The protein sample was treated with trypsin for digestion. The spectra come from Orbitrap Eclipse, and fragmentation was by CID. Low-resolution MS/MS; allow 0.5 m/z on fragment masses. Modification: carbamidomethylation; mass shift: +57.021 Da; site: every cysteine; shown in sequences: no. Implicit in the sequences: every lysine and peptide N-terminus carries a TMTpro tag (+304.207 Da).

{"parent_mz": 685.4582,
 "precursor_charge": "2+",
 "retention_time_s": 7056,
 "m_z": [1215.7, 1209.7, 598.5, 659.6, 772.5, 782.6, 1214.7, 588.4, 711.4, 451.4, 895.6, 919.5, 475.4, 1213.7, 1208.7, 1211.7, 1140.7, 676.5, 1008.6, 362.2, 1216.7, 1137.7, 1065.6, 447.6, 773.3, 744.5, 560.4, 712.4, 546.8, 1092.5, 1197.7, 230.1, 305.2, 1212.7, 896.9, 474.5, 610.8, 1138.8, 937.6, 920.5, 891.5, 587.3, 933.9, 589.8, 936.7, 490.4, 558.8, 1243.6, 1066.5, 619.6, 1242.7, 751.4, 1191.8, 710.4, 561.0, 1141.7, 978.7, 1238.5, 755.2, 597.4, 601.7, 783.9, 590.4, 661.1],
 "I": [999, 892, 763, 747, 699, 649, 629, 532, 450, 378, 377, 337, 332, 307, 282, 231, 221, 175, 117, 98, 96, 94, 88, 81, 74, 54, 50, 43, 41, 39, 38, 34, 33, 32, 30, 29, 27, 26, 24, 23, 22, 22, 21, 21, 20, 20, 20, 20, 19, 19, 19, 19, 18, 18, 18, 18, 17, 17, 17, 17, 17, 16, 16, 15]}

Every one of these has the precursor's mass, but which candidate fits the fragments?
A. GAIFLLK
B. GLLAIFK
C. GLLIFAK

Chosen: B (GLLAIFK).

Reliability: very likely, 95%
Not ruled out: GIIAIFK - long shot, 5%
Fragment matches under the best match:
b1	362.2
a2	447.6
y1	451.4
b2	475.4
a3	560.4
b3	588.4
y2	598.5
b4	659.6
precursor-H2O 2+	676.5
y3	711.4
y3 iso1	712.4
a5	744.5
b5	772.5
b5 iso1	773.3
y4	782.6
a6	891.5
y5	895.6
b6	919.5
b6 iso1	920.5
y6	1008.6